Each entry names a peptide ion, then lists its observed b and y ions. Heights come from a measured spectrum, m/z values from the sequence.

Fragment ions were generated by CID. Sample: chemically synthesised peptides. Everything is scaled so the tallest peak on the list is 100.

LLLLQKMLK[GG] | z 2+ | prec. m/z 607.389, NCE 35
1100.686[1] <y8>
987.602[56] <y7>
953.622[100] <b8>
874.518[68] <y6>
840.538[29] <b7>
761.434[83] <y5>
709.497[10] <b6>
633.375[44] <y4>
581.402[20] <b5>
550.847[70] <y8(2+)>
505.280[22] <y3>
494.305[80] <y7(2+)>
477.314[2] <b8(2+)>
453.344[16] <b4>
437.763[10] <y6(2+)>
381.221[2] <y5(2+)>
374.240[29] <y2>
355.252[4] <b6(2+)>
340.259[52] <b3>
317.191[1] <y4(2+)>
261.156[73] <y1>
227.175[47] <b2>

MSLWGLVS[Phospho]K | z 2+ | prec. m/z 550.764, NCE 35
969.481[35] <y8>
954.415[7] <b8>
882.448[54] <y7>
787.417[18] <b7>
769.364[78] <y6>
688.349[15] <b6>
583.285[100] <y5>
575.265[9] <b5>
526.264[23] <y4>
518.243[90] <b4>
485.244[51] <y8(2+)>
441.728[23] <y7(2+)>
413.180[15] <y3>
385.186[11] <y6(2+)>
332.164[57] <b3>
314.111[74] <y2>
263.635[3] <y4(2+)>
219.080[28] <b2>

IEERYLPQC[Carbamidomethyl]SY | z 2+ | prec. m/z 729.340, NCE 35
1215.546[1] <y9>
1189.567[4] <b9>
1029.536[9] <b8>
930.403[1] <y7>
901.478[2] <b7>
804.425[100] <b6>
767.339[3] <y6>
691.341[4] <b5>
654.255[94] <y5>
638.803[14] <b10(2+)>
595.287[7] <b9(2+)>
557.202[1] <y4>
528.278[2] <b4>
515.272[1] <b8(2+)>
429.144[5] <y3>
269.113[2] <y2>